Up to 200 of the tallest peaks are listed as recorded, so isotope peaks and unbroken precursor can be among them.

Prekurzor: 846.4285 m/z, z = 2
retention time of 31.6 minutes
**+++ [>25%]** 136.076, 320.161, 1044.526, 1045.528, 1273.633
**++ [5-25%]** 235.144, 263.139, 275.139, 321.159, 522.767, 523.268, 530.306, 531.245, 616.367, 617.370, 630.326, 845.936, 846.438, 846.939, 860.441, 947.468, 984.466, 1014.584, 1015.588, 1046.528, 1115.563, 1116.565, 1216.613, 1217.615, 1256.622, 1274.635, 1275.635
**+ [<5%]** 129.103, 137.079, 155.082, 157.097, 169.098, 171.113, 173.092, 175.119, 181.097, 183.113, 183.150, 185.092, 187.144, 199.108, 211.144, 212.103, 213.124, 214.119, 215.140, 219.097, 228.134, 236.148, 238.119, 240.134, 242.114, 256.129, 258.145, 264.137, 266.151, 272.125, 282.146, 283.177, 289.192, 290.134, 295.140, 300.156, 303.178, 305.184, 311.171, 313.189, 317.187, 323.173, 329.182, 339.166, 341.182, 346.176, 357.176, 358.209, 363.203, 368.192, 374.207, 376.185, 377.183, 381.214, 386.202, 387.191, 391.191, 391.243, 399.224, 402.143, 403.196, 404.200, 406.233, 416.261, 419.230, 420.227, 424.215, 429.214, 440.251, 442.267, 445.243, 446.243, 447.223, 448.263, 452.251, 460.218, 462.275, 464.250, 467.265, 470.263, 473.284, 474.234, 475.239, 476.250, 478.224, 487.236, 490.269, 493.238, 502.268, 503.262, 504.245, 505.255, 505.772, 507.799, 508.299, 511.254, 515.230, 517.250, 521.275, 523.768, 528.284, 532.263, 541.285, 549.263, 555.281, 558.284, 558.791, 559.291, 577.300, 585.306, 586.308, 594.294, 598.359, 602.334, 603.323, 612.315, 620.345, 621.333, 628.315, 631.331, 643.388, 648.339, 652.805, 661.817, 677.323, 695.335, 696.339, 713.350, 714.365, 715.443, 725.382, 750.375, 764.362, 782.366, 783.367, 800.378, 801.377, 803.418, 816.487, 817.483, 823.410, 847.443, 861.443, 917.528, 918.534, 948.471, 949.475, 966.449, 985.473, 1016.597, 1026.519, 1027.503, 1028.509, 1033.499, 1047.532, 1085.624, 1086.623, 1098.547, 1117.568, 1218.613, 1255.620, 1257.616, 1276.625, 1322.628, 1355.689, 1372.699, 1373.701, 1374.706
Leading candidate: GVYVGTAPSGC[Carbamidomethyl]IGGLGAR - 99%
Modified residues: carbamidomethylation on C11; Chemical formula: C72H118N22O23S; Precursor mass error: -2.2 ppm; Share of listed intensity explained: 64%; Cleavages seen: 15 of 17; Taxon: Homo sapiens; Cleavage: one end was not made by the enzyme
Peaks accounted for:
y1 +R	175.119
y3 +GA	303.178
y4 +L	416.261
y5 +G	473.284
y6 +G	530.306
y7 +I	643.388
y8 +C[Carbamidomethyl]	803.418
y9 +G	860.441
y10 +S	947.468
y11 +P	1044.526
y11 2+	522.767
y12 +A	1115.563
y12 2+	558.284
y13 +T	1216.613
y14 +G	1273.633
y15 +V	1372.699
b2 +GV	157.097
b3 +Y	320.161
b4 +V	419.230
b5 +G	476.250
b6 +T	577.300
b7 +A	648.339
y11-H2O	1026.519
y11-NH3	1027.503
y14-H2O	1255.620
y14-H2O 2+	628.315
b6-H2O	559.291
b7-H2O	630.326
a2	129.103
a7	620.345
int TA-H2O	155.082
int AP	169.098
int IG	171.113
int TA	173.092
int PS	185.092
int IGG	228.134
int VY-CO	235.144
int APS-H2O	238.119
int VGT-H2O	240.134
int PSG	242.114
int APS	256.129
int VGT	258.145
int VY	263.139
int VGTA	329.182
int TAPS	357.176
int PSGC[Carbamidomethyl]	402.143
int PSGC[Carbamidomethyl]I	515.230
imm. Y	136.076
imm. Y isotope	137.079
int VY-CO isotope	236.148
y11 2+ isotope	523.268
y11 2+ 2nd isotope	523.768
b7-H2O isotope	631.331
y9 isotope	861.443
y10 isotope	948.471
y10 2nd isotope	949.475
y11-NH3 isotope	1028.509
y11 isotope	1045.528
y11 2nd isotope	1046.528
y11 3rd isotope	1047.532
y12 isotope	1116.565
y12 2nd isotope	1117.568
y13 isotope	1217.615
y13 2nd isotope	1218.613
y14-H2O isotope	1256.622
y14-H2O 2nd isotope	1257.616
y14 isotope	1274.635
y14 2nd isotope	1275.635
y15 isotope	1373.701
y15 2nd isotope	1374.706

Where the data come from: The sample material stems from Homo sapiens. Sample details: material: lens fiber cells; extract: urea-insoluble fraction. The proteins underwent trypsin digestion. Run on Q Exactive, fragmented with HCD.